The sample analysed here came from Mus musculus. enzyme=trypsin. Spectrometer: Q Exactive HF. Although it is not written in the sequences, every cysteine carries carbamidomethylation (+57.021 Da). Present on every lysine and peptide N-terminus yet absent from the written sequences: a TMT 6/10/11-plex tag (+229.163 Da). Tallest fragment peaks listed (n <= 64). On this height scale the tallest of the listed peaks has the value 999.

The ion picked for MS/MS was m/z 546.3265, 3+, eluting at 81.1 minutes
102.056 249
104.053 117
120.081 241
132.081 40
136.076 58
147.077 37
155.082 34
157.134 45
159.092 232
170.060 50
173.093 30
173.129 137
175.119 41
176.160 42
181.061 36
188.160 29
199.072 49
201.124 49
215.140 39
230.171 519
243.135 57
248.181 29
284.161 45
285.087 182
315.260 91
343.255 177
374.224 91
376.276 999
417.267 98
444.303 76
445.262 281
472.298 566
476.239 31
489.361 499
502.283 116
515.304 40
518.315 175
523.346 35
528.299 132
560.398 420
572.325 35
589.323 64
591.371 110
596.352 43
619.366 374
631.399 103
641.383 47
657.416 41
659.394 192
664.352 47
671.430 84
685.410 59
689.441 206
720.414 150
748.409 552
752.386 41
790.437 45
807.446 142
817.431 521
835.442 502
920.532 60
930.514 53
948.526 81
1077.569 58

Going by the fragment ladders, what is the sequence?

Taking the precursor at m/z 546.3265 with its charge of 3+, we get a neutral mass of 1635.958 Da.

y ions read from the C-terminal end; the starting point is water plus a proton (19.018):
y1 376.276: +357.258 = K(+229.16)
y2 489.361: +113.085 = L/I
y3 560.398: +71.037 = A
y4 689.441: +129.043 = E
End of the y ladder to MH+: 947.52 = a stretch that the mass alone does not identify

b series, N-terminal end first, starting from the mass of a proton (1.007):
b1 343.255: +342.248 = L/I with the terminal +229.16
b2 472.298: +129.043 = E
b3 619.366: +147.068 = F
b4 748.409: +129.043 = E
b5 835.442: +87.033 = S
b6 948.526: +113.084 = L/I
b7 1077.569: +129.043 = E
From the last b ion up to MH+ less water: 541.39 = a stretch that the mass alone does not identify

The peptide in the match is LEFESLEALK, at 1635.949 Da by calculation. The ladders do not distinguish L from I.

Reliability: very high
Fragment assignments:
* 102.056 = immonium E
* 120.081 = immonium F
* 173.129 = int. SL-CO
* 201.124 = int. SL
* 215.140 = int. LE-CO
* 230.171 = whole tag
* 243.135 = int. LE
* 315.260 = a1
* 343.255 = b1
* 376.276 = y1
* 444.303 = a2
* 472.298 = b2
* 489.361 = y2
* 560.398 = y3
* 591.371 = a3
* 619.366 = b3
* 671.430 = y4-H2O
* 689.441 = y4
* 720.414 = a4
* 748.409 = b4
* 807.446 = a5
* 817.431 = b5-H2O
* 835.442 = b5
* 920.532 = a6
* 930.514 = b6-H2O
* 948.526 = b6
* 1077.569 = b7